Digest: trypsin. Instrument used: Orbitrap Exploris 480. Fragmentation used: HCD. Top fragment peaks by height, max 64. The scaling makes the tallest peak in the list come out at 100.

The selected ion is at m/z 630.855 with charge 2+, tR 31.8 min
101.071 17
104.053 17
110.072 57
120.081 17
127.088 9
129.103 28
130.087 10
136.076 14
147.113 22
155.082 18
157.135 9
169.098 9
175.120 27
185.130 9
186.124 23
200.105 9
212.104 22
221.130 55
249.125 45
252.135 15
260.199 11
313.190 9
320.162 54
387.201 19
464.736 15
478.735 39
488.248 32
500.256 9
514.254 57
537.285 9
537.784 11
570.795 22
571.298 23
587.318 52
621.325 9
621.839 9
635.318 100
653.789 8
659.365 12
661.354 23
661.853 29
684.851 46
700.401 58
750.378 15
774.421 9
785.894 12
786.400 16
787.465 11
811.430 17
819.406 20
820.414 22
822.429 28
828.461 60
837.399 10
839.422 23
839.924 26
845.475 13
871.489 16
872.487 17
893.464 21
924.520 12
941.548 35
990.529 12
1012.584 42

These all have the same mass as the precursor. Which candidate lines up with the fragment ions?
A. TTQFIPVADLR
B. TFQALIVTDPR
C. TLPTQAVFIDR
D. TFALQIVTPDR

D, i.e. TFALQIVTPDR. Matched b and y ion counts: 1 for A, 7 for B, 1 for C and 10 for D.

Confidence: 99%
Labelled peaks:
| m/z | ion |
|---|---|
| 101.071 | imm. Q |
| 120.081 | imm. F |
| 175.120 | y1 |
| 221.130 | a2 |
| 249.125 | b2 |
| 313.190 | internal ALQ |
| 320.162 | b3 |
| 387.201 | y3 |
| 488.248 | y4 |
| 587.318 | y5 |
| 700.401 | y6 |
| 811.430 | y7-NH3 |
| 828.461 | y7 |
| 924.520 | y8-NH3 |
| 941.548 | y8 |
| 1012.584 | y9 |